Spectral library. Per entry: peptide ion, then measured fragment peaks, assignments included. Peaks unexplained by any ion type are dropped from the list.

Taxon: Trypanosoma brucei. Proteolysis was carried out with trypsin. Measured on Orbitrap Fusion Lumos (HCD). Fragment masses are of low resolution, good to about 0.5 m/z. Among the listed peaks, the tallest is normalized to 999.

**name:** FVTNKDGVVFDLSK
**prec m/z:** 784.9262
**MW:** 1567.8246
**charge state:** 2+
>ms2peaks
147.1[609] y1
219.2[999] a2
234.2[683] y2
247.2[643] b2
329.2[224] y3-H2O
347.3[418] y3
462.3[361] y4
554.4[322] y10 2+ or b10 2+
609.3[418] y5
611.3[238] y11 2+
708.4[403] y6
864.5[495] y8
865.5[222] y8 M+1
979.6[477] y9
980.5[242] y9 M+1
1107.7[249] y10 or b10
1322.8[297] y12
//
Est. probability: 99%

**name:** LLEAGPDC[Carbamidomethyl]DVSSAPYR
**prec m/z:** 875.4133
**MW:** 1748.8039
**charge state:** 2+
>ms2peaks
157.1[308] y1-H2O
158.1[319] y1-NH3
175.1[866] y1
199.2[999] a2
227.2[644] b2
356.2[395] b3
418.3[309] y3-NH3
435.3[522] y3
506.3[336] y4
576.3[301] y5-NH3 or y10-H2O 2+
593.4[354] y5
634.0[433] y11 2+
662.3[372] y6-H2O or y12 2+
680.4[773] y6
779.4[634] y7
894.4[481] y8
1054.5[663] y9
1169.5[390] y10
1266.6[970] y11
1267.6[436] y11 M+1
1323.6[854] y12
1324.6[603] y12 M+1
1394.6[673] y13
1395.6[395] y13 M+1
1523.7[327] y14
//
Est. probability: 99%